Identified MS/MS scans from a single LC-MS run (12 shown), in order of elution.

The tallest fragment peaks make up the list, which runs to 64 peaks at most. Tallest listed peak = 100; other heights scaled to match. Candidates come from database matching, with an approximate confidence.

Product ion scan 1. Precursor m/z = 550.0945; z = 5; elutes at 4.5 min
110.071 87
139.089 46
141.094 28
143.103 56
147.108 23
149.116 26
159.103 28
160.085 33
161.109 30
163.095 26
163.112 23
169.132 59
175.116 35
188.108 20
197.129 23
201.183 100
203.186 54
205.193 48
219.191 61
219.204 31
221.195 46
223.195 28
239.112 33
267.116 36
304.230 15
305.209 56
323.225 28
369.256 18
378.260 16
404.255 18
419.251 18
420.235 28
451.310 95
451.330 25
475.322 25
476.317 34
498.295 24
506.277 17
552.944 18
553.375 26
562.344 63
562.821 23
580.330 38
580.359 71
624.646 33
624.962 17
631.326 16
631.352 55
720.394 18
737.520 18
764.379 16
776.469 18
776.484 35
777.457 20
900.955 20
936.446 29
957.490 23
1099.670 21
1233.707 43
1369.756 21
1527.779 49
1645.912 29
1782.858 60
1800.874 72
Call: (itraq8)-K(itraq8)EEEHHEESGAVPVEK(itraq8), 99%
Calculated monoisotopic mass: 2745.4702 Da
Cleavages seen: 11 of 15
Marked peaks:
110.071 87 imm. H
139.089 46 ?
141.094 28 ?
143.103 56 ?
147.108 23 ?
149.116 26 ?
159.103 28 ?
160.085 33 ?
161.109 30 ?
163.095 26 ?
163.112 23 ?
169.132 59 ?
175.116 35 ?
188.108 20 ?
197.129 23 ?
201.183 100 ?
203.186 54 ?
205.193 48 ?
219.191 61 ?
219.204 31 ?
221.195 46 ?
223.195 28 ?
239.112 33 ?
267.116 36 ?
304.230 15 ?
305.209 56 cleaved tag
323.225 28 ?
369.256 18 b(1)++
378.260 16 ?
404.255 18 ?
419.251 18 ?
420.235 28 ?
451.310 95 y(1)
451.330 25 ?
475.322 25 ?
476.317 34 ?
498.295 24 b(3)++
506.277 17 ?
552.944 18 b(8)+++
553.375 26 ?
562.344 63 y(2)-H2O
562.821 23 b(4)++
580.330 38 ?
580.359 71 y(2)
624.646 33 b(11)+++
624.962 17 ?
631.326 16 ?
631.352 55 b(5)++
720.394 18 ?
737.520 18 b(1)
764.379 16 ?
776.469 18 ?
776.484 35 y(4)
777.457 20 ?
900.955 20 b(10)++
936.446 29 b(11)++
957.490 23 ?
1099.670 21 ?
1233.707 43 ?
1369.756 21 ?
1527.779 49 b(7)
1645.912 29 ?
1782.858 60 b(10)-H2O
1800.874 72 b(10)

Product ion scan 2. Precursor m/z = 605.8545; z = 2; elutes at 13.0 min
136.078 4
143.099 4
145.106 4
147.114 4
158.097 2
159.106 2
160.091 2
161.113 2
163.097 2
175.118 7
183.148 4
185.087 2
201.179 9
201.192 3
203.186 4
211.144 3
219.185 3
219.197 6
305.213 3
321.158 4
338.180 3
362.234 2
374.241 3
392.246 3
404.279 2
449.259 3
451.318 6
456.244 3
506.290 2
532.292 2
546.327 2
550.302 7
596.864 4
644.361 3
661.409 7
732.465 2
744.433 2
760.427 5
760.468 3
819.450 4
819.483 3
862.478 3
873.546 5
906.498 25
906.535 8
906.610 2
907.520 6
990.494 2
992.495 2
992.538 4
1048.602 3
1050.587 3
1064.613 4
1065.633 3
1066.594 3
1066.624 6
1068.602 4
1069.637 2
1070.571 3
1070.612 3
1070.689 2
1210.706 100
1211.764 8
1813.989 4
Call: (itraq8)-SGTPLIYR, 90%
Calculated monoisotopic mass: 1209.7024 Da
Cleavages seen: 5 of 7
Marked peaks:
136.078 4 imm. Y
143.099 4 ?
145.106 4 ?
147.114 4 ?
158.097 2 ?
159.106 2 ?
160.091 2 ?
161.113 2 ?
163.097 2 ?
175.118 7 y(1)
183.148 4 ?
185.087 2 ?
201.179 9 ?
201.192 3 ?
203.186 4 ?
211.144 3 ?
219.185 3 ?
219.197 6 ?
305.213 3 cleaved tag
321.158 4 y(2)-NH3
338.180 3 y(2)
362.234 2 ?
374.241 3 ?
392.246 3 b(1)
404.279 2 ?
449.259 3 b(2)
451.318 6 ?
456.244 3 ?
506.290 2 ?
532.292 2 ?
546.327 2 ?
550.302 7 ?
596.864 4 precursor-H2O++
644.361 3 ?
661.409 7 y(5)
732.465 2 ?
744.433 2 y(6)-H2O
760.427 5 ?
760.468 3 ?
819.450 4 ?
819.483 3 y(7)
862.478 3 ?
873.546 5 b(6)
906.498 25 ?
906.535 8 ?
906.610 2 ?
907.520 6 ?
990.494 2 ?
992.495 2 ?
992.538 4 ?
1048.602 3 ?
1050.587 3 ?
1064.613 4 ?
1065.633 3 ?
1066.594 3 ?
1066.624 6 ?
1068.602 4 ?
1069.637 2 ?
1070.571 3 ?
1070.612 3 ?
1070.689 2 ?
1210.706 100 precursor
1211.764 8 ?
1813.989 4 ?

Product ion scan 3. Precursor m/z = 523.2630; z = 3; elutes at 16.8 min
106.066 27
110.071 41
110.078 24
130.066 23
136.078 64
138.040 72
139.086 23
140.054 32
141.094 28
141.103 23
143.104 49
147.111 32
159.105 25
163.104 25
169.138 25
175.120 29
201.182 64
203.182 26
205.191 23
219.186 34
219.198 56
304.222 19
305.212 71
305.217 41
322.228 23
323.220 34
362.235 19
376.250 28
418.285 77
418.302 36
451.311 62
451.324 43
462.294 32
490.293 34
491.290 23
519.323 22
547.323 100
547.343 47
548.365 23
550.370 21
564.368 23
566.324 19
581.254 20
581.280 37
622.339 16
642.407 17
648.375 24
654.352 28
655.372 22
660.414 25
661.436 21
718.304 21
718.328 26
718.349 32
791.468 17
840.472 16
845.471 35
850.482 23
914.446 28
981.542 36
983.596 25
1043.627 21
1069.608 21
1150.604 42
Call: (itraq8)-WYPVHNYER, 90%
Calculated monoisotopic mass: 1566.7886 Da
Cleavages seen: 4 of 8
Taxon: Arachis hypogaea
Marked peaks:
106.066 27 ?
110.071 41 imm. H
110.078 24 ?
130.066 23 ?
136.078 64 imm. Y
138.040 72 ?
139.086 23 ?
140.054 32 ?
141.094 28 ?
141.103 23 ?
143.104 49 ?
147.111 32 ?
159.105 25 ?
163.104 25 ?
169.138 25 ?
175.120 29 y(1)
201.182 64 ?
203.182 26 ?
205.191 23 ?
219.186 34 ?
219.198 56 ?
304.222 19 ?
305.212 71 cleaved tag
305.217 41 ?
322.228 23 ?
323.220 34 ?
362.235 19 ?
376.250 28 ?
418.285 77 ?
418.302 36 ?
451.311 62 ?
451.324 43 ?
462.294 32 ?
490.293 34 ?
491.290 23 b(1)
519.323 22 ?
547.323 100 ?
547.343 47 ?
548.365 23 ?
550.370 21 ?
564.368 23 ?
566.324 19 ?
581.254 20 ?
581.280 37 ?
622.339 16 ?
642.407 17 ?
648.375 24 ?
654.352 28 b(2)
655.372 22 ?
660.414 25 ?
661.436 21 ?
718.304 21 ?
718.328 26 y(5)
718.349 32 ?
791.468 17 ?
840.472 16 ?
845.471 35 ?
850.482 23 b(4)
914.446 28 y(7)
981.542 36 ?
983.596 25 ?
1043.627 21 ?
1069.608 21 ?
1150.604 42 ?

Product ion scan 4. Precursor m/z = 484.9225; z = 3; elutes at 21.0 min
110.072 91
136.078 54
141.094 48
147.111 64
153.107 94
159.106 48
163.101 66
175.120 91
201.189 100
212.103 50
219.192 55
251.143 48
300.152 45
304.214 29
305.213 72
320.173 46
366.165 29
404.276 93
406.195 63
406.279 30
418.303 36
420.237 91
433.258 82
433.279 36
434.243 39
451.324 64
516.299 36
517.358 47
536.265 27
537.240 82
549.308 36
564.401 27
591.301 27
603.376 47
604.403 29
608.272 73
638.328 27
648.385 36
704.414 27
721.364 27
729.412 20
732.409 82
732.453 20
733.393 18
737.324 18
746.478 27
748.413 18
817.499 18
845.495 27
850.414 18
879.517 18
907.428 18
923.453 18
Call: (itraq8)-QLGELAMSSGR, 99%
Calculated monoisotopic mass: 1451.7709 Da
Cleavages seen: 7 of 10
Taxon: Arachis hypogaea
Marked peaks:
110.072 91 ?
136.078 54 ?
141.094 48 ?
147.111 64 ?
153.107 94 ?
159.106 48 ?
163.101 66 ?
175.120 91 y(1)
201.189 100 ?
212.103 50 ?
219.192 55 ?
251.143 48 ?
300.152 45 internal-LGE
304.214 29 ?
305.213 72 cleaved tag
320.173 46 ?
366.165 29 ?
404.276 93 ?
406.195 63 ?
406.279 30 ?
418.303 36 ?
420.237 91 ?
433.258 82 ?
433.279 36 b(1)
434.243 39 ?
451.324 64 ?
516.299 36 ?
517.358 47 ?
536.265 27 ?
537.240 82 y(5)
549.308 36 ?
564.401 27 ?
591.301 27 ?
603.376 47 b(3)
604.403 29 ?
608.272 73 y(6)
638.328 27 ?
648.385 36 ?
704.414 27 ?
721.364 27 y(7)
729.412 20 ?
732.409 82 b(4)
732.453 20 ?
733.393 18 ?
737.324 18 ?
746.478 27 ?
748.413 18 ?
817.499 18 ?
845.495 27 b(5)
850.414 18 y(8)
879.517 18 ?
907.428 18 y(9)
923.453 18 ?

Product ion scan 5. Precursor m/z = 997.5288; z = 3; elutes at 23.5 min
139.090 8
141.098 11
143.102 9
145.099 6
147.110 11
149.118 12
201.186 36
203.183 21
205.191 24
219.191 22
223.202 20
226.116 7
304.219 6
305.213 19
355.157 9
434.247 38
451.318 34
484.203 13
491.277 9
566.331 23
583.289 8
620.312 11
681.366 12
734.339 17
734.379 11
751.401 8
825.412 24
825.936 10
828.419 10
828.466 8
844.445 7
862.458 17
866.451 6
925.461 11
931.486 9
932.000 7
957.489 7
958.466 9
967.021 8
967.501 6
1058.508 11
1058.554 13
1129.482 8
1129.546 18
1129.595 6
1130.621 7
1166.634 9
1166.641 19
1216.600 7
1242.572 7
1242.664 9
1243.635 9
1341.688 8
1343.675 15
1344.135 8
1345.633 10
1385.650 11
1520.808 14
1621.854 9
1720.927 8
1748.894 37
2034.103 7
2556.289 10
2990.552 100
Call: (itraq8)-EGENK(itraq8)PQEEVIATEFDDK(itraq8), 99%
Calculated monoisotopic mass: 2989.5648 Da
Cleavages seen: 14 of 17
Marked peaks:
139.090 8 ?
141.098 11 ?
143.102 9 ?
145.099 6 ?
147.110 11 ?
149.118 12 ?
201.186 36 ?
203.183 21 ?
205.191 24 ?
219.191 22 ?
223.202 20 ?
226.116 7 ?
304.219 6 ?
305.213 19 cleaved tag
355.157 9 internal-PQE
434.247 38 b(1)
451.318 34 y(1)
484.203 13 internal-PQEE
491.277 9 b(2)
566.331 23 y(2)
583.289 8 ?
620.312 11 b(3)
681.366 12 y(3)
734.339 17 ?
734.379 11 ?
751.401 8 ?
825.412 24 b(9)++
825.936 10 ?
828.419 10 y(4)
828.466 8 ?
844.445 7 ?
862.458 17 ?
866.451 6 b(10)-NH3++
925.461 11 ?
931.486 9 b(11)++
932.000 7 ?
957.489 7 y(5)
958.466 9 ?
967.021 8 b(12)++
967.501 6 ?
1058.508 11 y(6)
1058.554 13 ?
1129.482 8 ?
1129.546 18 y(7)
1129.595 6 ?
1130.621 7 ?
1166.634 9 ?
1166.641 19 b(5)
1216.600 7 ?
1242.572 7 ?
1242.664 9 y(8)
1243.635 9 ?
1341.688 8 y(9)
1343.675 15 ?
1344.135 8 ?
1345.633 10 ?
1385.650 11 ?
1520.808 14 b(8)
1621.854 9 ?
1720.927 8 a(10)
1748.894 37 b(10)
2034.103 7 b(13)
2556.289 10 ?
2990.552 100 precursor

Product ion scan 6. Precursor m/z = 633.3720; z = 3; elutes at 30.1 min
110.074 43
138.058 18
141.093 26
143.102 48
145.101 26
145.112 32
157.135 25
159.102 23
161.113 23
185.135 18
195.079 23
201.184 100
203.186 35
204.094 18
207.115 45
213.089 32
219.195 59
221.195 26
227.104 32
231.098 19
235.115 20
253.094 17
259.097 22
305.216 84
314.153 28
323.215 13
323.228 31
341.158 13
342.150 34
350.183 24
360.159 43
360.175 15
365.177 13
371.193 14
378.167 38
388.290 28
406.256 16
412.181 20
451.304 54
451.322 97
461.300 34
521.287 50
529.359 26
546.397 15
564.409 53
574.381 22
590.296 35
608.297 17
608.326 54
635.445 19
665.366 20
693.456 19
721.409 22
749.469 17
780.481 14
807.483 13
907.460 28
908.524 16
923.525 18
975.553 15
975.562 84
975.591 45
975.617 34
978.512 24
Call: (ac)-TSFLK(itraq8)PENALK(itraq8), 99%
Calculated monoisotopic mass: 1897.1134 Da
Cleavages seen: 7 of 10
Taxon: Arachis hypogaea
Marked peaks:
110.074 43 ?
138.058 18 ?
141.093 26 ?
143.102 48 ?
145.101 26 ?
145.112 32 ?
157.135 25 ?
159.102 23 ?
161.113 23 ?
185.135 18 ?
195.079 23 ?
201.184 100 ?
203.186 35 ?
204.094 18 ?
207.115 45 ?
213.089 32 b(2)-H2O
219.195 59 ?
221.195 26 ?
227.104 32 ?
231.098 19 b(2)
235.115 20 ?
253.094 17 ?
259.097 22 ?
305.216 84 cleaved tag
314.153 28 ?
323.215 13 ?
323.228 31 ?
341.158 13 ?
342.150 34 ?
350.183 24 ?
360.159 43 b(3)-H2O
360.175 15 ?
365.177 13 ?
371.193 14 ?
378.167 38 b(3)
388.290 28 ?
406.256 16 ?
412.181 20 ?
451.304 54 ?
451.322 97 y(1)
461.300 34 ?
521.287 50 ?
529.359 26 ?
546.397 15 y(2)-H2O
564.409 53 y(2)
574.381 22 ?
590.296 35 ?
608.297 17 ?
608.326 54 ?
635.445 19 y(3)
665.366 20 ?
693.456 19 ?
721.409 22 ?
749.469 17 y(4)
780.481 14 ?
807.483 13 ?
907.460 28 ?
908.524 16 ?
923.525 18 ?
975.553 15 ?
975.562 84 ?
975.591 45 y(6)
975.617 34 ?
978.512 24 ?

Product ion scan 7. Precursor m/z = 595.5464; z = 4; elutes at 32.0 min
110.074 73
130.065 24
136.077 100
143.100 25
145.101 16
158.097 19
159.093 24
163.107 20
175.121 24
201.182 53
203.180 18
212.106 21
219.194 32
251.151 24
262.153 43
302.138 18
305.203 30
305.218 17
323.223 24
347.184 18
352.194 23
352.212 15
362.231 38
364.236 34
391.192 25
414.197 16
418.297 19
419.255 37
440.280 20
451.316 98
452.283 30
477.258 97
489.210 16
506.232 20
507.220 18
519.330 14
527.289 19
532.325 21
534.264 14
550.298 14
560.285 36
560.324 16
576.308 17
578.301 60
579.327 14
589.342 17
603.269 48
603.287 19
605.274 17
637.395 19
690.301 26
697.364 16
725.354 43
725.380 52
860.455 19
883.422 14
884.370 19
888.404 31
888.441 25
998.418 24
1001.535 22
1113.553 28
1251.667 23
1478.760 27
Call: (itraq8)-GDTFYIIHINPNSPDESR, 99%
Calculated monoisotopic mass: 2378.1809 Da
Cleavages seen: 12 of 17
Taxon: Arachis hypogaea
Marked peaks:
110.074 73 imm. H
130.065 24 ?
136.077 100 imm. Y
143.100 25 ?
145.101 16 ?
158.097 19 ?
159.093 24 ?
163.107 20 ?
175.121 24 y(1)
201.182 53 ?
203.180 18 ?
212.106 21 ?
219.194 32 ?
251.151 24 ?
262.153 43 y(2)
302.138 18 y(5)++
305.203 30 ?
305.218 17 ?
323.223 24 ?
347.184 18 ?
352.194 23 ?
352.212 15 ?
362.231 38 b(1)
364.236 34 internal-IIH
391.192 25 y(3)
414.197 16 ?
418.297 19 ?
419.255 37 ?
440.280 20 ?
451.316 98 ?
452.283 30 ?
477.258 97 b(2)
489.210 16 ?
506.232 20 ?
507.220 18 ?
519.330 14 ?
527.289 19 ?
532.325 21 ?
534.264 14 ?
550.298 14 ?
560.285 36 ?
560.324 16 ?
576.308 17 ?
578.301 60 b(3)
579.327 14 ?
589.342 17 ?
603.269 48 y(5)
603.287 19 ?
605.274 17 ?
637.395 19 ?
690.301 26 y(6)
697.364 16 ?
725.354 43 ?
725.380 52 b(4)
860.455 19 ?
883.422 14 ?
884.370 19 y(8)-NH3
888.404 31 ?
888.441 25 b(5)
998.418 24 y(9)-NH3
1001.535 22 b(6)
1113.553 28 ?
1251.667 23 b(8)
1478.760 27 ?

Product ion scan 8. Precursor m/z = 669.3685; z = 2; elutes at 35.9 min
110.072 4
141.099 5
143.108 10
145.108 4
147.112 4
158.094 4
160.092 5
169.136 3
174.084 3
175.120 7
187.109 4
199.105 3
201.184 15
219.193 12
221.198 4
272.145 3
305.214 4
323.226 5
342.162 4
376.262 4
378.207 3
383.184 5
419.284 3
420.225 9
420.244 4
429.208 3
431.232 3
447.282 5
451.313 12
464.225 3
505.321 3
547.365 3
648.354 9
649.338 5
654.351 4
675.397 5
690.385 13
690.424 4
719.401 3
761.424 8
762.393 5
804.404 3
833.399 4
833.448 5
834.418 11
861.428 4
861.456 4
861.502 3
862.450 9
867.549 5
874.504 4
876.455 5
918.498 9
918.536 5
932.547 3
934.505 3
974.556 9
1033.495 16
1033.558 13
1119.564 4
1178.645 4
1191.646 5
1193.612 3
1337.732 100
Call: (itraq8)-DLDLISAMR, 90%
Calculated monoisotopic mass: 1336.7327 Da
Cleavages seen: 5 of 8
Marked peaks:
110.072 4 ?
141.099 5 ?
143.108 10 ?
145.108 4 ?
147.112 4 ?
158.094 4 y(1)-NH3
160.092 5 ?
169.136 3 ?
174.084 3 ?
175.120 7 y(1)
187.109 4 ?
199.105 3 ?
201.184 15 ?
219.193 12 ?
221.198 4 ?
272.145 3 ?
305.214 4 ?
323.226 5 ?
342.162 4 ?
376.262 4 ?
378.207 3 ?
383.184 5 ?
419.284 3 ?
420.225 9 ?
420.244 4 b(1)
429.208 3 ?
431.232 3 ?
447.282 5 ?
451.313 12 ?
464.225 3 y(4)
505.321 3 a(2)
547.365 3 ?
648.354 9 b(3)
649.338 5 ?
654.351 4 ?
675.397 5 ?
690.385 13 y(6)
690.424 4 ?
719.401 3 ?
761.424 8 b(4)
762.393 5 ?
804.404 3 ?
833.399 4 ?
833.448 5 ?
834.418 11 ?
861.428 4 ?
861.456 4 ?
861.502 3 ?
862.450 9 ?
867.549 5 ?
874.504 4 b(5)
876.455 5 ?
918.498 9 y(8)
918.536 5 ?
932.547 3 ?
934.505 3 ?
974.556 9 ?
1033.495 16 ?
1033.558 13 ?
1119.564 4 ?
1178.645 4 ?
1191.646 5 ?
1193.612 3 ?
1337.732 100 precursor

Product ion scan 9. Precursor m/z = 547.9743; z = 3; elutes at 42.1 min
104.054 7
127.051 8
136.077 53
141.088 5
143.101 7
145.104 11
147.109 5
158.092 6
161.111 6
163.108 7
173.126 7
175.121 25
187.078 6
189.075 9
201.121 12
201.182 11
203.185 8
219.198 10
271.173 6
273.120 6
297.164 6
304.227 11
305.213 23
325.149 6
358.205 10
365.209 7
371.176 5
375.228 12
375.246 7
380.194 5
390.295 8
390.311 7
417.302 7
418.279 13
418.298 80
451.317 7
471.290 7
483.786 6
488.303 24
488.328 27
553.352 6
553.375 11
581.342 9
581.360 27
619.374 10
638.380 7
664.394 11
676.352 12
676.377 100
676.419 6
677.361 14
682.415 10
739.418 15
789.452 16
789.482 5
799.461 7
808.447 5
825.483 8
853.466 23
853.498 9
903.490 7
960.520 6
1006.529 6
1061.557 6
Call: (itraq8)-LYTGNLGMISLR, 99%
Calculated monoisotopic mass: 1640.9227 Da
Cleavages seen: 9 of 11
Marked peaks:
104.054 7 imm. M
127.051 8 ?
136.077 53 imm. Y
141.088 5 ?
143.101 7 ?
145.104 11 ?
147.109 5 ?
158.092 6 y(1)-NH3
161.111 6 ?
163.108 7 ?
173.126 7 internal-IS-CO
175.121 25 y(1)
187.078 6 ?
189.075 9 ?
201.121 12 internal-IS
201.182 11 ?
203.185 8 ?
219.198 10 ?
271.173 6 y(2)-NH3
273.120 6 internal-TGN
297.164 6 ?
304.227 11 ?
305.213 23 cleaved tag
325.149 6 ?
358.205 10 y(3)-NH3
365.209 7 ?
371.176 5 ?
375.228 12 y(3)
375.246 7 ?
380.194 5 ?
390.295 8 a(1)
390.311 7 ?
417.302 7 ?
418.279 13 ?
418.298 80 b(1)
451.317 7 ?
471.290 7 y(4)-NH3
483.786 6 ?
488.303 24 ?
488.328 27 y(4)
553.352 6 ?
553.375 11 a(2)
581.342 9 ?
581.360 27 b(2)
619.374 10 ?
638.380 7 ?
664.394 11 b(3)-H2O
676.352 12 ?
676.377 100 y(6)
676.419 6 ?
677.361 14 ?
682.415 10 b(3)
739.418 15 b(4)
789.452 16 y(7)
789.482 5 ?
799.461 7 ?
808.447 5 ?
825.483 8 ?
853.466 23 b(5)
853.498 9 ?
903.490 7 y(8)
960.520 6 y(9)
1006.529 6 b(7)-NH3
1061.557 6 y(10)

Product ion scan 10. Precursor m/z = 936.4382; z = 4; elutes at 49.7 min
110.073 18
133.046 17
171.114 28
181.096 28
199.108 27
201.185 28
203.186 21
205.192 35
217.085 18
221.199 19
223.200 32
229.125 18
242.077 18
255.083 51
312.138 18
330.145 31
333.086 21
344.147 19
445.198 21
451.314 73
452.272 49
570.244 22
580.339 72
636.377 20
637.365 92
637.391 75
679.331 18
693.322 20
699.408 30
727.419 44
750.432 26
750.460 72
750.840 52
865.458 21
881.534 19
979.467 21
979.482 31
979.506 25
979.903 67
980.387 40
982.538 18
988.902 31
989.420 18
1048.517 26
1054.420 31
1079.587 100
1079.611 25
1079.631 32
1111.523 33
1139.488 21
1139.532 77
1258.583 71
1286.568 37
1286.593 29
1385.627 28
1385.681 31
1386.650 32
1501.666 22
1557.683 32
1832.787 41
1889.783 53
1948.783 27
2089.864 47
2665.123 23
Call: (itraq8)-FQFHDC(cam)FVNGC(cam)DGSMLLDDTPTMLGEK(itraq8), 90%
Calculated monoisotopic mass: 3741.7397 Da
Cleavages seen: 12 of 26
Marked peaks:
110.073 18 imm. H
133.046 17 ?
171.114 28 ?
181.096 28 ?
199.108 27 ?
201.185 28 ?
203.186 21 ?
205.192 35 ?
217.085 18 ?
221.199 19 ?
223.200 32 ?
229.125 18 ?
242.077 18 ?
255.083 51 ?
312.138 18 ?
330.145 31 ?
333.086 21 internal-GC(cam)D
344.147 19 internal-LDD
445.198 21 ?
451.314 73 y(1)
452.272 49 b(1)
570.244 22 ?
580.339 72 b(2)
636.377 20 ?
637.365 92 ?
637.391 75 y(3)
679.331 18 ?
693.322 20 b(8)++
699.408 30 a(3)
727.419 44 b(3)
750.432 26 ?
750.460 72 y(4)
750.840 52 ?
865.458 21 ?
881.534 19 ?
979.467 21 ?
979.482 31 ?
979.506 25 b(5)
979.903 67 b(14)-NH3++
980.387 40 ?
982.538 18 y(6)
988.902 31 ?
989.420 18 ?
1048.517 26 ?
1054.420 31 ?
1079.587 100 ?
1079.611 25 y(7)
1079.631 32 ?
1111.523 33 a(6)
1139.488 21 ?
1139.532 77 b(6)
1258.583 71 ?
1286.568 37 ?
1286.593 29 b(7)
1385.627 28 ?
1385.681 31 b(8)
1386.650 32 ?
1501.666 22 ?
1557.683 32 ?
1832.787 41 ?
1889.783 53 ?
1948.783 27 ?
2089.864 47 b(15)-NH3
2665.123 23 ?

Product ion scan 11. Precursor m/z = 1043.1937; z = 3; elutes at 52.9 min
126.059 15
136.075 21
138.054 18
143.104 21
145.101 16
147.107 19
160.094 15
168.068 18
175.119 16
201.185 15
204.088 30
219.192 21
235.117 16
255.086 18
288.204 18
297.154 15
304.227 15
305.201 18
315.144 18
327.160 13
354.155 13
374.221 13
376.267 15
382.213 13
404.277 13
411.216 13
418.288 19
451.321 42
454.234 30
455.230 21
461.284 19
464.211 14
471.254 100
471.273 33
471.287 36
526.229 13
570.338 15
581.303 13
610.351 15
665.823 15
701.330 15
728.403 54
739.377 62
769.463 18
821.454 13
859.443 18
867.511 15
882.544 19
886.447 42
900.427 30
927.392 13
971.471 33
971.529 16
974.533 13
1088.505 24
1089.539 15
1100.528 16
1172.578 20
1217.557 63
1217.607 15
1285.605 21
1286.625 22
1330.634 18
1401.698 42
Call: (itraq8)-GTFEFSDELANLTINAEAGDSAVPAQR, 99%
Calculated monoisotopic mass: 3126.5412 Da
Cleavages seen: 14 of 26
Taxon: Arachis hypogaea
Marked peaks:
126.059 15 ?
136.075 21 ?
138.054 18 ?
143.104 21 ?
145.101 16 ?
147.107 19 ?
160.094 15 ?
168.068 18 ?
175.119 16 y(1)
201.185 15 ?
204.088 30 ?
219.192 21 ?
235.117 16 ?
255.086 18 ?
288.204 18 ?
297.154 15 internal-PAQ
304.227 15 ?
305.201 18 ?
315.144 18 ?
327.160 13 ?
354.155 13 ?
374.221 13 y(3)
376.267 15 ?
382.213 13 ?
404.277 13 ?
411.216 13 ?
418.288 19 ?
451.321 42 ?
454.234 30 y(4)-NH3
455.230 21 ?
461.284 19 ?
464.211 14 ?
471.254 100 ?
471.273 33 y(4)
471.287 36 ?
526.229 13 ?
570.338 15 y(5)
581.303 13 ?
610.351 15 b(3)
665.823 15 ?
701.330 15 ?
728.403 54 y(7)
739.377 62 ?
769.463 18 ?
821.454 13 ?
859.443 18 ?
867.511 15 ?
882.544 19 ?
886.447 42 b(5)
900.427 30 ?
927.392 13 ?
971.471 33 y(10)
971.529 16 ?
974.533 13 ?
1088.505 24 b(7)
1089.539 15 ?
1100.528 16 y(11)
1172.578 20 ?
1217.557 63 b(8)
1217.607 15 ?
1285.605 21 y(13)
1286.625 22 ?
1330.634 18 b(9)
1401.698 42 b(10)

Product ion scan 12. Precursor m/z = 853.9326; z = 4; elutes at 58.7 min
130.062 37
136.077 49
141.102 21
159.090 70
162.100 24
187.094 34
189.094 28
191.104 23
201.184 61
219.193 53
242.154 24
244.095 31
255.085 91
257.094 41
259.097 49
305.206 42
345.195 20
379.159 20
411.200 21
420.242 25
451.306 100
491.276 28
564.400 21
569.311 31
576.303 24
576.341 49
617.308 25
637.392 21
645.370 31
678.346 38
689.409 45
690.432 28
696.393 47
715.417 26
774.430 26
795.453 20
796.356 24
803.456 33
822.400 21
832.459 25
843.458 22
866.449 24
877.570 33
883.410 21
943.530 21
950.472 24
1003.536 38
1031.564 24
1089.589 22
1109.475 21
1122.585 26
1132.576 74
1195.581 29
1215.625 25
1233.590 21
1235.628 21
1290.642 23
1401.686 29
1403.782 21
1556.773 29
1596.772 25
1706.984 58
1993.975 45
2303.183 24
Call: (itraq8)-DGVLNEAETWSSLLLDGLHSDEEM(ox)K(itraq8), 90%
Calculated monoisotopic mass: 3411.6965 Da
Cleavages seen: 6 of 24
Marked peaks:
130.062 37 ?
136.077 49 ?
141.102 21 ?
159.090 70 imm. W
162.100 24 ?
187.094 34 ?
189.094 28 ?
191.104 23 ?
201.184 61 ?
219.193 53 ?
242.154 24 ?
244.095 31 ?
255.085 91 ?
257.094 41 ?
259.097 49 ?
305.206 42 ?
345.195 20 ?
379.159 20 ?
411.200 21 ?
420.242 25 b(1)
451.306 100 ?
491.276 28 ?
564.400 21 ?
569.311 31 ?
576.303 24 ?
576.341 49 ?
617.308 25 ?
637.392 21 ?
645.370 31 ?
678.346 38 ?
689.409 45 b(4)
690.432 28 ?
696.393 47 ?
715.417 26 ?
774.430 26 ?
795.453 20 ?
796.356 24 ?
803.456 33 b(5)
822.400 21 ?
832.459 25 ?
843.458 22 ?
866.449 24 ?
877.570 33 ?
883.410 21 ?
943.530 21 ?
950.472 24 ?
1003.536 38 b(7)
1031.564 24 ?
1089.589 22 ?
1109.475 21 ?
1122.585 26 ?
1132.576 74 b(8)
1195.581 29 ?
1215.625 25 b(9)-H2O
1233.590 21 ?
1235.628 21 ?
1290.642 23 y(8)-H2O
1401.686 29 b(10)-H2O
1403.782 21 ?
1556.773 29 ?
1596.772 25 ?
1706.984 58 ?
1993.975 45 y(15)
2303.183 24 ?

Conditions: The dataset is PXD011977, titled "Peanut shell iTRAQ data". Taxon: Arachis hypogaea. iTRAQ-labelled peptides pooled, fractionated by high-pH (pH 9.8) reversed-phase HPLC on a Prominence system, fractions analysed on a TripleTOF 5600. The sample: run type: fraction series; material: shell; extract: high-pH reversed-phase peptide fraction; itraq channels: mixed treatment conditions. The proteins underwent trypsin digestion. The mass spectrometer was TripleTOF 5600.